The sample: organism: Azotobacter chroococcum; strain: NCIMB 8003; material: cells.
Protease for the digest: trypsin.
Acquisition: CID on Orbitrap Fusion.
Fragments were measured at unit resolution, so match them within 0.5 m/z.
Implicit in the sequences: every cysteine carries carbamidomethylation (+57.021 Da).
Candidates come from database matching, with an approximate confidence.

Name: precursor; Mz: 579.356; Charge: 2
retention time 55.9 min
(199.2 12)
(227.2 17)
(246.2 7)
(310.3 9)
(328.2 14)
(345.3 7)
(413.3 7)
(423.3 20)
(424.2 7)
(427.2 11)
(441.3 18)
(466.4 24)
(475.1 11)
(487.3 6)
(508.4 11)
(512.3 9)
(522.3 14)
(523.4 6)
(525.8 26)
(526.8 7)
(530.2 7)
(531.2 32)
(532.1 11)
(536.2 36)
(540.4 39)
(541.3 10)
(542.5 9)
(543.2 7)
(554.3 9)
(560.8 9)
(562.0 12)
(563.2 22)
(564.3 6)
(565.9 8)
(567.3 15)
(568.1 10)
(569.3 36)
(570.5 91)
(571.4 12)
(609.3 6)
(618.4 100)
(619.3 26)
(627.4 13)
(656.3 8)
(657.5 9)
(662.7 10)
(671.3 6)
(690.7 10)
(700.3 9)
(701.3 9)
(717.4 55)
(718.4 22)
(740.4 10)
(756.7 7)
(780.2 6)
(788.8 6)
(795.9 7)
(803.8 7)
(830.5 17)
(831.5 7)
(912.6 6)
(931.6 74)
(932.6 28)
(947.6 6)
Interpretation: LITLVSDAVAR, very strong, 99%
Formula: C51H92N14O16
Monoisotopic mass: 1156.6816 Da
Order not shown by the fragments: D7-A8, A10-R11
Interpreted peaks: {"618.4": "y6", "570.5": "parent-H2O^2+", "931.6": "y9", "717.4": "y7", "540.4": "b5", "531.2": "y5", "932.6": "y9 isotope", "619.3": "y6 isotope", "466.4": "y9^2+", "718.4": "y7 isotope", "423.3": "b4-H2O", "441.3": "b4", "227.2": "b2", "830.5": "y8", "328.2": "b3", "522.3": "b5-H2O", "627.4": "b6", "199.2": "a2", "532.1": "y5 isotope", "541.3": "b5 isotope", "310.3": "b3-H2O", "424.2": "b4-H2O isotope", "413.3": "a4", "345.3": "y3", "246.2": "y2", "831.5": "y8 isotope", "523.4": "b5-H2O isotope", "912.6": "b9", "609.3": "b6-H2O"}